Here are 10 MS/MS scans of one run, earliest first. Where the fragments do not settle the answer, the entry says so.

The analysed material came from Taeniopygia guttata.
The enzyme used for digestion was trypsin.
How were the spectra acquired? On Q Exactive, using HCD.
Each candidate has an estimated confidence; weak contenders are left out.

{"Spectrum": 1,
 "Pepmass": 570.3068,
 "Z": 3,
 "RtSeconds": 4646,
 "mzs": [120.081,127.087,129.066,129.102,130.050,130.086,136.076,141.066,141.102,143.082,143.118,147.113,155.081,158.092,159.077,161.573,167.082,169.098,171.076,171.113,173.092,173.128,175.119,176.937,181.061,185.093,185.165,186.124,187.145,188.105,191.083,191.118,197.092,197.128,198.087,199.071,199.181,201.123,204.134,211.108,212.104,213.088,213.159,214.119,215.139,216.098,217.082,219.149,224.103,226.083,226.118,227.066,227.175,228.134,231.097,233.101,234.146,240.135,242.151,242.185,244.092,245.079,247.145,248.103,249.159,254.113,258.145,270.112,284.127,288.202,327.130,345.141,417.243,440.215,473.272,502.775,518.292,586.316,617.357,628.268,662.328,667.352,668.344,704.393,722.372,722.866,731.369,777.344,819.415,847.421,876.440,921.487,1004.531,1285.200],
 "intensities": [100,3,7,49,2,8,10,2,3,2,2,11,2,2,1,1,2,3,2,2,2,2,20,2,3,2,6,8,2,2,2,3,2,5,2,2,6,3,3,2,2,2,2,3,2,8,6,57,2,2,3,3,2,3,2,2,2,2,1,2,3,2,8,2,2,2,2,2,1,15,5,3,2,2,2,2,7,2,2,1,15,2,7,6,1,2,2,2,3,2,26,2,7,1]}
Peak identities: y1 +R (175.12); y2 +I (288.20); y3 +E (417.24); y4 +T (518.29); y5 +V (617.36); y6 +S (704.39); y7 +D (819.42); y8 +G (876.44); y9 +K (1004.53); y9++ (502.78); y12++ +DTL (667.35); y13++ +Q (731.37); b2 +FV (247.15); y1-NH3 (158.09); y13-H2O++ (722.37); y13-NH3++ (722.87); a2 (219.15); VT-CO internal (173.13); KG internal (186.12); TL-CO internal (187.15); TL-H2O internal (197.13); DT-H2O internal (199.07); VT internal (201.12); TE-H2O internal (213.09); TL internal (215.14); QD-CO internal (216.10); DT internal (217.08); VQ internal (228.13); TE internal (231.10); LK internal (242.19); QD internal (244.09); QDT-H2O internal (327.13); QDT internal (345.14); immonium F (120.08)
Best hit: FVQDTLKGDSVTEIR at M+1
Estimated confidence: almost certain
Formula: C74H122N20O26

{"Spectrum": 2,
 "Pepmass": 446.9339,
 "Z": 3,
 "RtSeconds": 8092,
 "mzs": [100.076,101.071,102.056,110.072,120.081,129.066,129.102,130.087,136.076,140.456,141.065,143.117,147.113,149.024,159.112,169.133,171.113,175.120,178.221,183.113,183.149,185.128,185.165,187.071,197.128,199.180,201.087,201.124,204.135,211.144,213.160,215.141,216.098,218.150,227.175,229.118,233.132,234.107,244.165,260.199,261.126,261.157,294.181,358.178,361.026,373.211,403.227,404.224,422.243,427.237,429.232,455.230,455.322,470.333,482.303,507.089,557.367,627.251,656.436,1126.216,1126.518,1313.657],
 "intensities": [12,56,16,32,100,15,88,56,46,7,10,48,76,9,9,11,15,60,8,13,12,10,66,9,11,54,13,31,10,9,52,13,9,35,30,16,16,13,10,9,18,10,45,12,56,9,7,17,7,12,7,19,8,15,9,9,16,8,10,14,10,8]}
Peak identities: y1 +K (147.11); y2 +I (260.20); y4 +PL (470.33); y5 +S (557.37); y6 +V (656.44); b2 +M[Oxidation]I (261.13); b3 +P (358.18); b4 +P (455.23); y1-H2O (129.10); y1-NH3 (130.09); y9-NH3++ (482.30); b2-CH4SO (197.13); b3-CH4SO (294.18); a2 (233.13); a4 (427.24); immonium Q (101.07)
Best hit: M[Oxidation]IPPVQVSPLIK at M+1
Estimated confidence: almost certain
Formula: C62H108N14O16S

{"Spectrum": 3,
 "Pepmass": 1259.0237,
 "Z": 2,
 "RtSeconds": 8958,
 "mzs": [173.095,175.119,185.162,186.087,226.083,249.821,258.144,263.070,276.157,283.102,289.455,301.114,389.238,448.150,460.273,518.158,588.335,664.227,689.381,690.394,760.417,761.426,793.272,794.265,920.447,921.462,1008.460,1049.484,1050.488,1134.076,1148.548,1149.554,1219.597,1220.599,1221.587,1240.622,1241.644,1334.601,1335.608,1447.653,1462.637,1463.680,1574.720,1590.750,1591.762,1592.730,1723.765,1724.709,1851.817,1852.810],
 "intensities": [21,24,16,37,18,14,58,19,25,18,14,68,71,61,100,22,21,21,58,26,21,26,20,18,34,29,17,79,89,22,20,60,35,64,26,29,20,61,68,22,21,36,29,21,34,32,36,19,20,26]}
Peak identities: y2 +EK (276.16); y3 +L (389.24); y4 +A (460.27); y5 +Q (588.34); y6 +T (689.38); y7 +A (760.42); y8 +C[Carbamidomethyl] (920.45); y9 +E (1049.48); y10 +V (1148.55); y11 +A (1219.60); y12 +D (1334.60); y13 +Q[Deamidated] (1463.68); y16 +EMQ (1851.82); b2 +NA (186.09); b3 +D (301.11); b4 +M[Oxidation] (448.15); b6 +SE (664.23); b7 +E (793.27); y2-H2O (258.14); y14-NH3 (1574.72); b3-H2O (283.10); b5-NH3 (518.16); DM[Oxidation] internal (263.07); y7 13C (761.43); y9 13C (1050.49); y10 13C (1149.55); y11 13C (1220.60); y12 13C (1335.61); y16 13C (1852.81)
Best hit: NADM[Oxidation]SEEMQQ[Deamidated]DAVEC[Carbamidomethyl]ATQALEK at M+2
Estimated confidence: more likely than not
Could also be: NADM[Oxidation]SEEMQQDAVEC[Carbamidomethyl]ATQALEK at M+3 [less likely]

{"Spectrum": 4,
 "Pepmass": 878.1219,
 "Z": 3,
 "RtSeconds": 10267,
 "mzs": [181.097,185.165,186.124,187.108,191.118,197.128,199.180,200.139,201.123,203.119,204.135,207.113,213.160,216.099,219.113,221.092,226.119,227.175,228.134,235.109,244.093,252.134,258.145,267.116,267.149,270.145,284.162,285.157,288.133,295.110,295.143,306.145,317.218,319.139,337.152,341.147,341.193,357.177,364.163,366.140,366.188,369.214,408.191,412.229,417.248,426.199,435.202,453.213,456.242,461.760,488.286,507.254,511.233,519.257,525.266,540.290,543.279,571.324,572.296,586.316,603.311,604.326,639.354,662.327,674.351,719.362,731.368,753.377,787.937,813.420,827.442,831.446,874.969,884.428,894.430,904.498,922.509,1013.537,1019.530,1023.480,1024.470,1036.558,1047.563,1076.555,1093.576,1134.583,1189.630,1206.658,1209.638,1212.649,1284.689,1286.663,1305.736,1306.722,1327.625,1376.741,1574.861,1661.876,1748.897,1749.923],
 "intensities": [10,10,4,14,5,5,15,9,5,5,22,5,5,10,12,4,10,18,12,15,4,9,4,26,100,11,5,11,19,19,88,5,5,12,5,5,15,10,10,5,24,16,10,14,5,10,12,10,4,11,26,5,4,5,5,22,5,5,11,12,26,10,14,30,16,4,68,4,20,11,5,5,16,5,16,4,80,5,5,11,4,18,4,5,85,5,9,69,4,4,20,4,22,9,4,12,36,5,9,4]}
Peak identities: y2 +GK (204.14); y3 +H (341.19); y4 +A (412.23); y5 +Q (540.29); y6 +V (639.35); y8 +PK[Carboxymethyl] (922.51); y8++ (461.76); y9 +N (1036.56); y10 +G (1093.58); y11 +L (1206.66); y12 +V (1305.74); y13 +A (1376.74); y15 +PT (1574.86); y15++ (787.94); y16 +S (1661.88); y16++ (831.45); y17 +S (1748.90); y17++ (874.97); b2 +FF (295.14); b3 +A (366.19); b4 +S (453.21); b8 (884.43); b13 (1327.63); y2-H2O (186.12); y2-NH3 (187.11); y9-NH3 (1019.53); y10-NH3 (1076.56); y11-NH3 (1189.63); b4-H2O (435.20); a2 (267.15); VL-CO internal (185.17); FA-CO internal (191.12); NL-CO internal (200.14); LS internal (201.12); SF-CO internal (207.11); VL internal (213.16); FA internal (219.11); NL internal (228.13); SF internal (235.11); PTA-H2O internal (252.13); PTA internal (270.15); PK[Carboxymethyl] internal (284.16); GNL internal (285.16); FAS-H2O internal (288.13); FAS internal (306.15); FGN internal (319.14); SPTA internal (357.18); PTAV internal (369.21)
Best hit: FFASFGNLSSPTAVLGNPK[Carboxymethyl]VQAHGK
Estimated confidence: more likely than not

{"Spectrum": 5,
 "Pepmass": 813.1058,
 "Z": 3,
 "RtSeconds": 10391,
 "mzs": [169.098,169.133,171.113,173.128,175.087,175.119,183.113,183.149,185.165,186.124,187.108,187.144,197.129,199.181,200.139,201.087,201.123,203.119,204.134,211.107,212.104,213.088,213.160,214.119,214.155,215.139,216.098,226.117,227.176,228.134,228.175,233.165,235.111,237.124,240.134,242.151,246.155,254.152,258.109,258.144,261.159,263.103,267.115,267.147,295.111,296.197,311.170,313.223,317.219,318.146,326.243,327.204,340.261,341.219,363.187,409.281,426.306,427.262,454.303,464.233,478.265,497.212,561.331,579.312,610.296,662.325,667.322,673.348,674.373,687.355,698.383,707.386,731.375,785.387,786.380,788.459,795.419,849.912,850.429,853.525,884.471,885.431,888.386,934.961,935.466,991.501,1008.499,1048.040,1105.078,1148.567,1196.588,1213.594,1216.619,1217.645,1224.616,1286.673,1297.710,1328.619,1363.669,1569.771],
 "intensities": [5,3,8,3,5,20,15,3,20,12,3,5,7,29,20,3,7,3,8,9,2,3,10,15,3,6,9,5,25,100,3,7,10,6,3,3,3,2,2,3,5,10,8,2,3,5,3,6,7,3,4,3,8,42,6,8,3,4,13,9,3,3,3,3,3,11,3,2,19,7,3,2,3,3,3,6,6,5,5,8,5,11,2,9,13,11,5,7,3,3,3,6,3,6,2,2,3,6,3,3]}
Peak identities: y3 +SEK (363.19); y4 +T (464.23); y6 +PI (674.37); y10 (1213.59); y11 +D (1328.62); y14 +GAI (1569.77); y14++ (785.39); y15++ +E (849.91); y16++ +A (885.43); y17++ +V (934.96); y18++ +I (991.50); y19++ +I (1048.04); b2 +LN (228.13); b3 +I (341.22); b4 +I (454.30); y2-H2O (258.14); b2-NH3 (211.11); a2 (200.14); a3 (313.22); a4 (426.31); GAI internal (242.15); AEG internal (258.11); IIV internal (326.24); III internal (340.26); y17++ 13C (935.47)
Best hit: LNIIIVAEGAIDC[Carbamidomethyl]HNKPITSEK at M+2
Estimated confidence: almost certain
Formula: C106H179N29O34S

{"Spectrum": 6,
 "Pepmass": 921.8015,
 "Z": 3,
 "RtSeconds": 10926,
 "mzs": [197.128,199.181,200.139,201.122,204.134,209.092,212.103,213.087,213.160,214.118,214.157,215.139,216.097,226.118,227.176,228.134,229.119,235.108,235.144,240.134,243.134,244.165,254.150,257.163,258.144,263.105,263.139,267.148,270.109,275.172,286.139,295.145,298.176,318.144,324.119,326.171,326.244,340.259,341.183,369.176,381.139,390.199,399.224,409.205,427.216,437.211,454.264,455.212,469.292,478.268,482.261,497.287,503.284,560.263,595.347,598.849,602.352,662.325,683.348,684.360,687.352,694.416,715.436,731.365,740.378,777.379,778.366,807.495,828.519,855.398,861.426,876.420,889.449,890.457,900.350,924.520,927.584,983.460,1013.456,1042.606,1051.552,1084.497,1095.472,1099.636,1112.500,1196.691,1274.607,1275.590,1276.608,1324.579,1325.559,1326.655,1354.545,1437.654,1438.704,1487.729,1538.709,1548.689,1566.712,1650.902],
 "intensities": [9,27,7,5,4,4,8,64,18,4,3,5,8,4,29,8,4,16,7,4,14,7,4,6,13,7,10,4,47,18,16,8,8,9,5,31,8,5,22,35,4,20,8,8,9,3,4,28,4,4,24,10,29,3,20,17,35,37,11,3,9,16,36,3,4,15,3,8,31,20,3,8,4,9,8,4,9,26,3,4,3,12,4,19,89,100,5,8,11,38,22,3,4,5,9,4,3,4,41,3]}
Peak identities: y2 +QK (275.17); y3 +D (390.20); y4 +L (503.28); y5 +V (602.35); y6 +I (715.44); y7 +I (828.52); y8 +V (927.58); y9 +D (1042.61); y10 +G (1099.64); y11 +P (1196.69); y11++ (598.85); y15 (1650.90); b2 +IV (213.16); b4 +FH (497.29); b6 +GE (683.35); b7 +G (740.38); b8 +D (855.40); b9 +Q (983.46); b10 +E (1112.50); b12 +PD (1324.58); b13 +L (1437.65); b14 +E (1566.71); y2-H2O (257.16); y2-NH3 (258.14); b10-NH3 (1095.47); b14-H2O (1548.69); a4 (469.29); a14 (1538.71); II-CO internal (199.18); DL-CO internal (201.12); PD internal (213.09); LE-CO internal (215.14); II internal (227.18); DL internal (229.12); LE internal (243.13); PGD internal (270.11); PDL internal (326.17); VII internal (326.24); PGDV internal (369.18); EPDL internal (455.21); PGDVI internal (482.26); PGDVII internal (595.35)
Best hit: IVFHGEGDQEPDLEPGDVIIVLDQK at M+1
Estimated confidence: almost certain
Formula: C123H192N30O42

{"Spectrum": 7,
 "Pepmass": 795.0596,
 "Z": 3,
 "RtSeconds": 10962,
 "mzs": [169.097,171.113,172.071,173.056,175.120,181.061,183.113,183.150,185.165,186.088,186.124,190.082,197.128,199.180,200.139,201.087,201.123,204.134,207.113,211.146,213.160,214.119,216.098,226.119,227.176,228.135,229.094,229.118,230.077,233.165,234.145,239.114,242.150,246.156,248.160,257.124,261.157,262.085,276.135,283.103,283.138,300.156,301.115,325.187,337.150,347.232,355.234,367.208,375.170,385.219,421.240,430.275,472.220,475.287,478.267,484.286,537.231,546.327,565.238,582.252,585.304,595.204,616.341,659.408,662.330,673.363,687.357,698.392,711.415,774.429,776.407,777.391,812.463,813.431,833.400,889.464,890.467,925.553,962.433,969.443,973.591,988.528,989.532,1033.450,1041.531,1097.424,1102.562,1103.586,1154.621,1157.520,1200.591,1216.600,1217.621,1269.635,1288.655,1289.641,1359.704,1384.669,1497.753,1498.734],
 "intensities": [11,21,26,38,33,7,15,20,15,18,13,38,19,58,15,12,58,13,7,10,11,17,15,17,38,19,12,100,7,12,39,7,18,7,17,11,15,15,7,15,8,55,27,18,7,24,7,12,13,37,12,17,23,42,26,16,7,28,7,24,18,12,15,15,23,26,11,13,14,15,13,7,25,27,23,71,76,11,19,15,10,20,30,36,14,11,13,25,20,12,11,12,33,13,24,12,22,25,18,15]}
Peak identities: y2 +TK (248.16); y3 +H (385.22); y4 +V (484.29); y6 +NL (711.42); y7 +T (812.46); y8 +L (925.55); y11 +GGD (1154.62); y12 +D (1269.64); y13 +D (1384.67); y14 +L (1497.75); y19++ (1041.53); b2 +DG (173.06); b3 +Q (301.12); y3-H2O (367.21); b3-H2O (283.10)
Best hit: DGQPLNM[Oxidation]ILDDGGDLTNLVHTK at M+1
Estimated confidence: highly likely
Formula: C100H164N28O37S

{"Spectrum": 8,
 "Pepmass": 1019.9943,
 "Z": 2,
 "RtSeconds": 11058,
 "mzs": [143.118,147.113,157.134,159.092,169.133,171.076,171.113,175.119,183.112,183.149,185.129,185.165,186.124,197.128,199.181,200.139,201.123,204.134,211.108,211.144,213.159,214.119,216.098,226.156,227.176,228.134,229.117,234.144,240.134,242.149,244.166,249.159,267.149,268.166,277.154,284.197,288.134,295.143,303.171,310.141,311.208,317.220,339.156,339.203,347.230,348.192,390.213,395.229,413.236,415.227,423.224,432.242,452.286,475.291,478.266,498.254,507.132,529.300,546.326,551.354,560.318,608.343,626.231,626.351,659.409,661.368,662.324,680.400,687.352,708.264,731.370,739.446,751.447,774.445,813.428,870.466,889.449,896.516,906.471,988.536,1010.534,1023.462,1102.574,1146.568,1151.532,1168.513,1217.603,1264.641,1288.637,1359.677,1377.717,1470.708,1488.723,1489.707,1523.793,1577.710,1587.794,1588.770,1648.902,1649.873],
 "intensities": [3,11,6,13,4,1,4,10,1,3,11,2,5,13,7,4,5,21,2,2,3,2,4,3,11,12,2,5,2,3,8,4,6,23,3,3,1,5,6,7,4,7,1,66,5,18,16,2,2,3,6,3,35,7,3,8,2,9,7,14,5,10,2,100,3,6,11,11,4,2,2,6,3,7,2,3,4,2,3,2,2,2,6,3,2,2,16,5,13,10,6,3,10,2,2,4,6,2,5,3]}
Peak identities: y1 +K (147.11); y2 +G (204.13); y3 +I (317.22); y4 +D (432.24); y5 +P (529.30); y6 +P (626.35); y7 +L (739.45); y8 +M (870.47); y10 +FE (1146.57); y14 (1577.71); b2 +AL (185.13); b3 +Y (348.19); b10 (1168.51); y2-H2O (186.12); y6-H2O (608.34); a2 (157.13); PPD internal (310.14); LPPD internal (423.22)
Best hit: ALYLSDNDFEMLPPDIGK at M+1
Estimated confidence: almost certain
Formula: C92H140N20O30S

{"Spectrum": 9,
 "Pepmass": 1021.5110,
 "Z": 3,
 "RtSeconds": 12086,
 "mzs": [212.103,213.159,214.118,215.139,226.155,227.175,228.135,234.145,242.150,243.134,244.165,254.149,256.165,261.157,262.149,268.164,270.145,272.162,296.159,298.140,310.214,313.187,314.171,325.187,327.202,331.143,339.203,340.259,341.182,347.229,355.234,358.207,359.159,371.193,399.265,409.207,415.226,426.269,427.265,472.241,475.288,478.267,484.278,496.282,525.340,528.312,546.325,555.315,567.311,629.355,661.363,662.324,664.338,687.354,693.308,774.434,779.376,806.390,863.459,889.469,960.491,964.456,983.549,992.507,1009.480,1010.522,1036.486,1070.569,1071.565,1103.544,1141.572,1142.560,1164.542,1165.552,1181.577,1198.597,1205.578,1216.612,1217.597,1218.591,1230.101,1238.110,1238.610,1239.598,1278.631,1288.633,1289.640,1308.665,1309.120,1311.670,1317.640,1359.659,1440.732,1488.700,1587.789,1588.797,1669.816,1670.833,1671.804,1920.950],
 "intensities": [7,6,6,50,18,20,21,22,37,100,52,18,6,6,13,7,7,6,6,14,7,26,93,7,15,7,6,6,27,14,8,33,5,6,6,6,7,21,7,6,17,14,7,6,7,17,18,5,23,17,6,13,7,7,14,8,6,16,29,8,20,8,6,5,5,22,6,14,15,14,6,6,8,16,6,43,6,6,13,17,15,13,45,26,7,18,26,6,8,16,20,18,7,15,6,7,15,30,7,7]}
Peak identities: y2 +PK (244.17); y3 +N (358.21); y5 +GL (528.31); y6 +T (629.36); y8 +SF (863.46); y9 +F (1010.52); y11 +GM (1198.60); y12 +I (1311.67); y15 +TEQ (1669.82); y22++ (1238.61); y24++ +GT (1317.64); b2 +LE (243.13); b3 +A (314.17); b5 +LG (484.28); b11 (1141.57); b12 +H (1278.63); b18++ (960.49); y2-H2O (226.16); y3-NH3 (341.18); y9-H2O (992.51); y11-NH3 (1181.58); y18-NH3++ (1009.48); y22-NH3++ (1230.10); y24-NH3++ (1309.12); b3-H2O (296.16); b6-H2O (567.31); b13-H2O++ (687.35); a2 (215.14); NP internal (212.10); LN internal (228.14); QI internal (242.15); LGT-H2O internal (254.15); LGT internal (272.16); LNP internal (325.19); TEQ internal (359.16); EQI internal (371.19); ITEQ internal (472.24); y15 13C (1670.83)
Best hit: LEALGTPGTWN[Deamidated]HITEQIGMFSFTGLNPK at M+2
Estimated confidence: about even
Could also be: LEALGTPGTWNHITEQIGMFSFTGLNPK at M+3 [less likely]; LEALGTPGTWNHITEQ[Deamidated]IGMFSFTGLNPK at M+2 [less likely]

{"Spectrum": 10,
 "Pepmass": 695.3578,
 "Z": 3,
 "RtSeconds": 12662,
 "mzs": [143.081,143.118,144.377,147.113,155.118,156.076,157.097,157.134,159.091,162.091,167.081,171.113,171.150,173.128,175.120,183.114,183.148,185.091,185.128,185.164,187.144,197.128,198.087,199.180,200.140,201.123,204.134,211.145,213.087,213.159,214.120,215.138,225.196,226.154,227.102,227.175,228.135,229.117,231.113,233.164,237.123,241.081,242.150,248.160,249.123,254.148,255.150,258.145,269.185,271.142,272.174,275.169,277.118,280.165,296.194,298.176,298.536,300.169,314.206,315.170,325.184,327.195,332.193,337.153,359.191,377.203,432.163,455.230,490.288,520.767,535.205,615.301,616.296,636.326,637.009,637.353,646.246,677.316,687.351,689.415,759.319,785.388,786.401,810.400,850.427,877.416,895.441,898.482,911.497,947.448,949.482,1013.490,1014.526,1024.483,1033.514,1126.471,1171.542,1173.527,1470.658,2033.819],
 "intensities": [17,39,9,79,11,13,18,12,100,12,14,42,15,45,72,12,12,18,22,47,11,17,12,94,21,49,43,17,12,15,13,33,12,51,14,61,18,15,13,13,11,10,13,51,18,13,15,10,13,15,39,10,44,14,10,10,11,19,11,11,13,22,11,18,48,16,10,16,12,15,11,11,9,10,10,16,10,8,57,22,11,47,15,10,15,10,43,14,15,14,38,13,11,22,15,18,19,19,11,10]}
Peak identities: y1 +K (147.11); y2 +T (248.16); y3 +E (377.20); y4 +I (490.29); y5 +F (637.35); y7 +EE (895.44); y8 +E (1024.48); y9 +F (1171.54); b2 +WL (300.17); b9 (911.50); y3-H2O (359.19); a2 (272.17); AAA internal (214.12); AGV internal (228.14); AAAG internal (271.14); EFEE internal (535.21); immonium W (159.09)
Best hit: WLLAAAGVEFEEEFIETK at M+2
Estimated confidence: almost certain
Formula: C98H144N20O30